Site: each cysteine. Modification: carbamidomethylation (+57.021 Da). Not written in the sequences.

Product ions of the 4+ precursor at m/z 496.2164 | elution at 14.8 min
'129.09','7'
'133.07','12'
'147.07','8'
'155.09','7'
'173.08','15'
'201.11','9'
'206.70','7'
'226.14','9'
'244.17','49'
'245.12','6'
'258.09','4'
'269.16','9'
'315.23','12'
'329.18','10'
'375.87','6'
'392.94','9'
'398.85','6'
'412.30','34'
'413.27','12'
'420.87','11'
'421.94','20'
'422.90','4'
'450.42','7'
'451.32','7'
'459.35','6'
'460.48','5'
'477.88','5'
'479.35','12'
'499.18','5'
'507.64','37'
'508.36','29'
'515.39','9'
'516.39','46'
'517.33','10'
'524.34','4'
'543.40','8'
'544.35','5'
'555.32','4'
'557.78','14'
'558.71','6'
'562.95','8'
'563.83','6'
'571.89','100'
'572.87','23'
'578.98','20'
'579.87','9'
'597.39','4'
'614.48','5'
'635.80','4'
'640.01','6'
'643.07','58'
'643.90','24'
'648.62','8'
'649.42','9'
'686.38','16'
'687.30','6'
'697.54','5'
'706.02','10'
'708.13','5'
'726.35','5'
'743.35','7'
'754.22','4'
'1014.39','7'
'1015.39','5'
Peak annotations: {"147.07": "y1", "244.17": "y2", "315.23": "y3", "412.30": "y4", "206.70": "y4^2+", "686.38": "y6", "743.35": "y7", "420.87": "y8^2+", "1014.39": "b8", "507.64": "b8^2+", "571.89": "b9^2+", "706.02": "b12^2+", "129.09": "y1-H2O", "226.14": "y2-H2O", "555.32": "y5-NH3", "726.35": "y7-NH3", "413.27": "y4 13C", "687.30": "y6 13C", "1015.39": "b8 13C"}
Putative peptide: ICDRHGCDQPGNCPAPK (prob. 99%)
Mods: only the fixed ones | Chemical formula: C78H124N28O27S3 | Share of listed intensity explained: 41% | Bond coverage: 9 of 16 | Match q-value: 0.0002 | Order not fixed by the main ion series: I1-D8

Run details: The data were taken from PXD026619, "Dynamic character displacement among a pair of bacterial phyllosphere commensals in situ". Species listed for the study: Rhizobium sp. Leaf68 and Sphingomonas sp. Leaf257. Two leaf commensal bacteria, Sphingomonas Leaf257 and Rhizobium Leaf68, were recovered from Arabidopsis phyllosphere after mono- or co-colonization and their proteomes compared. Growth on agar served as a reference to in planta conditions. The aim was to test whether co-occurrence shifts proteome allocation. The protein sample was treated with trypsin for digestion. Note that the data were acquired on Orbitrap Fusion with HCD fragmentation. Fragment masses are of low resolution, good to about 0.5 m/z.